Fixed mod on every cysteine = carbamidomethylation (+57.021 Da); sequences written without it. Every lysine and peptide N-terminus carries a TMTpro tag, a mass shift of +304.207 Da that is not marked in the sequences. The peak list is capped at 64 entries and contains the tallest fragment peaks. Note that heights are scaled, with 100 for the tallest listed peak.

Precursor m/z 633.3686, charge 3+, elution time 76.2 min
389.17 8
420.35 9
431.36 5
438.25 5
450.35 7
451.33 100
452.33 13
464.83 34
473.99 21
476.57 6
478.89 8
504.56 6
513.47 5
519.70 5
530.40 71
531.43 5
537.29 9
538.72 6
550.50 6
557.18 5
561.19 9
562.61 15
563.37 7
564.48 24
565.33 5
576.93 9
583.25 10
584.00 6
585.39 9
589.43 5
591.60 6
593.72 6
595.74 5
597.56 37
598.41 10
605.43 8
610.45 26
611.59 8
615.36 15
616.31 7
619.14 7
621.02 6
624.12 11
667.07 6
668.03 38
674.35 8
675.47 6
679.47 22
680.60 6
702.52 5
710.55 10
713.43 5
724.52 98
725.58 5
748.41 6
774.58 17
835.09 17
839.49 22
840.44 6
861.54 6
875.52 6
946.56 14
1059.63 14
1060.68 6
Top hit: EQLVTALCDIK, probability 0.99
PTMs: only the fixed ones
Share of listed intensity explained: 61%
Bonds covered: 7 of 10
From protein: Proteasome subunit alpha type-4 (PSMA4, P25789)
Organism: Homo sapiens
Measured neutral mass: 1897.084 Da
Peptide ends: one end was not made by the enzyme
Order not fixed by the main ion series: E1-V4
Peak annotations:
389.17 8 ?
420.35 9 y4++
431.36 5 ?
438.25 5 b5++
450.35 7 ?
451.33 100 y1
452.33 13 y1 M+1
464.83 34 b6-H2O++
473.99 21 b6++
476.57 6 ?
478.89 8 ?
504.56 6 ?
513.47 5 ?
519.70 5 ?
530.40 71 b7++
531.43 5 ?
537.29 9 ?
538.72 6 ?
550.50 6 ?
557.18 5 ?
561.19 9 ?
562.61 15 ?
563.37 7 ?
564.48 24 y2
565.33 5 y2 M+1
576.93 9 ?
583.25 10 ?
584.00 6 ?
585.39 9 ?
589.43 5 ?
591.60 6 ?
593.72 6 ?
595.74 5 ?
597.56 37 ?
598.41 10 ?
605.43 8 ?
610.45 26 b8++
611.59 8 ?
615.36 15 ?
616.31 7 ?
619.14 7 ?
621.02 6 ?
624.12 11 ?
667.07 6 ?
668.03 38 b9++
674.35 8 ?
675.47 6 ?
679.47 22 y3
680.60 6 y3 M+1
702.52 5 ?
710.55 10 ?
713.43 5 ?
724.52 98 b10++
725.58 5 ?
748.41 6 ?
774.58 17 b4
835.09 17 ?
839.49 22 y4
840.44 6 y4 M+1
861.54 6 ?
875.52 6 b5
946.56 14 b6
1059.63 14 b7
1060.68 6 b7 M+1

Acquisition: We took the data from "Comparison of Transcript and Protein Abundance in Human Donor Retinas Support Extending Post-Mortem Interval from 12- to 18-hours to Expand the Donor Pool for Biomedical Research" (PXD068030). Sample organism: Homo sapiens. Conditions of this sample: material: retina (macular punch inferior to fovea); mixed in multiplex: post-mortem interval 12 h and 18 h, 7 donors; fraction: high pH fraction 29% acetonitrile. The proteins had been digested by trypsin. Run on Orbitrap Eclipse, fragmented with CID. MS2 resolution: low (0.5 m/z tolerance).